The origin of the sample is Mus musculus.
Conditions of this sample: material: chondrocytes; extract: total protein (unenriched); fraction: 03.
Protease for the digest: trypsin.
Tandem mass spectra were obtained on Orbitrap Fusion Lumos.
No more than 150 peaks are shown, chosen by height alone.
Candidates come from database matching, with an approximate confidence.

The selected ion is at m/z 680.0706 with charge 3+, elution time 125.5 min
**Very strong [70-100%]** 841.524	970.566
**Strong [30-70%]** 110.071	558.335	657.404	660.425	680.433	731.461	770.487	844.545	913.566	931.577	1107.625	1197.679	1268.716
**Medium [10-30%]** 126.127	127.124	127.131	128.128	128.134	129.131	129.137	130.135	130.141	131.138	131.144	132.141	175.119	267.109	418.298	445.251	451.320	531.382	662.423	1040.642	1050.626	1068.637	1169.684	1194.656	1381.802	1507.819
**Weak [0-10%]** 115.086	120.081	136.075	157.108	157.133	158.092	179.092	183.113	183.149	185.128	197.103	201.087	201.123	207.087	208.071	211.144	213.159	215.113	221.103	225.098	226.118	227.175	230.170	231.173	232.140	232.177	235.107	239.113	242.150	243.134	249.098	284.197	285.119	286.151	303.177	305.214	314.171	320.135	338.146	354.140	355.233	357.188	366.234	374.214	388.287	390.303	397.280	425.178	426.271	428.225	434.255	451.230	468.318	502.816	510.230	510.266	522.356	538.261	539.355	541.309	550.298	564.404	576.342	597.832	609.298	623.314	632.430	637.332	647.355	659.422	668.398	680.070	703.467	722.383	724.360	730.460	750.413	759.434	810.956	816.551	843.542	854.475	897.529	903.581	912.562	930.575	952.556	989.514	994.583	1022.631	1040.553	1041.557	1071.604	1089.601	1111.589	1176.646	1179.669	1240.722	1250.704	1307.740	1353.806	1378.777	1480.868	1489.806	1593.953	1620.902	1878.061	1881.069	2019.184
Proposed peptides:
- [+304.2071]-LLQ[+0.9840]AISPFLEPHLVR: 35%
Peak assignments: 175.119 is y1; 1107.625 is y9; 1194.656 is y10; 597.832 is y10^2; 1307.740 is y11; 1378.777 is y12; 1507.819 is y13; 1620.902 is y14; 810.956 is y14^2; 418.298 is b1; 531.382 is b2; 660.425 is b3; 731.461 is b4; 844.545 is b5; 931.577 is b6; 157.108 is y1-18; 158.092 is y1-17; 1176.646 is y10-18; 1489.806 is y13-18; 913.566 is b6-18; 390.303 is a1; 632.430 is a3; 703.467 is a4; 816.551 is a5; 903.581 is a6; 680.070 is prec^3; 314.171 is int LQ[+0.9840]A; 110.071 is immonium H; 120.081 is immonium F; 305.214 is tag ion; 126.127 is reporter ion; 127.124 is reporter ion; 127.131 is reporter ion; 128.128 is reporter ion; 128.134 is reporter ion; 129.131 is reporter ion; 129.137 is reporter ion; 130.135 is reporter ion; 130.141 is reporter ion; 131.138 is reporter ion; 131.144 is reporter ion; 132.141 is reporter ion